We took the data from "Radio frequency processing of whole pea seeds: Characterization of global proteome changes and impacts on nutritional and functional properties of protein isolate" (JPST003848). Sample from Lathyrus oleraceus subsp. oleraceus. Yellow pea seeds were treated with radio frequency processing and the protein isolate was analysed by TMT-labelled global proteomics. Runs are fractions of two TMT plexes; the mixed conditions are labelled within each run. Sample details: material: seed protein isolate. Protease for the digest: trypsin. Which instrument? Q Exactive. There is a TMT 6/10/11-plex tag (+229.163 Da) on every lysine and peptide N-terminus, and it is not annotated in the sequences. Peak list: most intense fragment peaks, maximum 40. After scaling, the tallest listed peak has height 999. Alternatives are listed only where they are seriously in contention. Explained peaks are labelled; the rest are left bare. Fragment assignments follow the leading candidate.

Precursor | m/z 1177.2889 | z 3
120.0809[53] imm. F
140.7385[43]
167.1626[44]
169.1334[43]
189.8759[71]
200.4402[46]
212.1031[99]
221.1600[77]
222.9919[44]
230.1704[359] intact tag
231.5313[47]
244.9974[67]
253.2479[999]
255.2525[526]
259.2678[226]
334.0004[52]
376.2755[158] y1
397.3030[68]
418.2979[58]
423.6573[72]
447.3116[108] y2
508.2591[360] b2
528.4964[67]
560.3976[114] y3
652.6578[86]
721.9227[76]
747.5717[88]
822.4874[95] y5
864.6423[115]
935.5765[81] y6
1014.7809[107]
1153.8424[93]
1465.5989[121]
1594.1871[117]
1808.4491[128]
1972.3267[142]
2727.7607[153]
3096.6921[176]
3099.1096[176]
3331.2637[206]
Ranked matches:
1. YDINEEELRPFFSLPNVMNGLFDLAK [uncertain, 60%]
2. something unlisted [uncertain, 40%]
Neutral mass: 3528.845 Da